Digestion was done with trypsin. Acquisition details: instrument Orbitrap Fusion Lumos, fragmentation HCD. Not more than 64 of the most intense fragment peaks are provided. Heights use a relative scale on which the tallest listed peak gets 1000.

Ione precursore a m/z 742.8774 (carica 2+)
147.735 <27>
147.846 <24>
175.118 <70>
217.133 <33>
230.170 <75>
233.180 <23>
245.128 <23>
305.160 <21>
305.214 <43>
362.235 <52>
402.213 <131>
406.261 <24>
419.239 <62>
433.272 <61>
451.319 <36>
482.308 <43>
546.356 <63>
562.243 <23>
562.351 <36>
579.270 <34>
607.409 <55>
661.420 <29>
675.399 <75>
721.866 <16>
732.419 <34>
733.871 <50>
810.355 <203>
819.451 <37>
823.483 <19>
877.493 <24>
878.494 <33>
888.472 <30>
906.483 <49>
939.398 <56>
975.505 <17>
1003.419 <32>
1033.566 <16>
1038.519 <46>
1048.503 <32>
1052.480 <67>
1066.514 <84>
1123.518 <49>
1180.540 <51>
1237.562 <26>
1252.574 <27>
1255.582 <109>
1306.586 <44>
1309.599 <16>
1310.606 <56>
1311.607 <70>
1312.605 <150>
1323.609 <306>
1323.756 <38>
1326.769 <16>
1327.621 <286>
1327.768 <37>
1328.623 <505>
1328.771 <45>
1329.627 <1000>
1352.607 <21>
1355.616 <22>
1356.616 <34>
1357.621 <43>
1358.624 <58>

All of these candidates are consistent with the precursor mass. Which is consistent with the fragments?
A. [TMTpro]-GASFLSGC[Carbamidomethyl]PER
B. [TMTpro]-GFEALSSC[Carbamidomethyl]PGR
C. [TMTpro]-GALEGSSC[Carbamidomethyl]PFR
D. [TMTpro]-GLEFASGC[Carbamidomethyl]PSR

C, which is [TMTpro]-GALEGSSC[Carbamidomethyl]PFR. Matching b and y ions: 5 for A, 3 for B, 15 for C and 3 for D.

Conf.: 99%
Annotation: 810.36 (y7); 402.21 (y3-NH3); 1066.51 (b8); 675.40 (b4); 175.12 (y1); 1052.48 (y9); 546.36 (b3); 419.24 (y3); 433.27 (b2); 939.40 (y8); 362.24 (b1); 733.87 (precursor-H2O^2+); 1123.52 (y10); 906.48 (b7); 1038.52 (a8); 305.21 (cleaved tag); 819.45 (b6); 579.27 (y4); 732.42 (b5); 878.49 (a7); 1048.50 (b8-H2O); 888.47 (b7-H2O); 562.24 (y4-NH3); 305.16 (y2-NH3)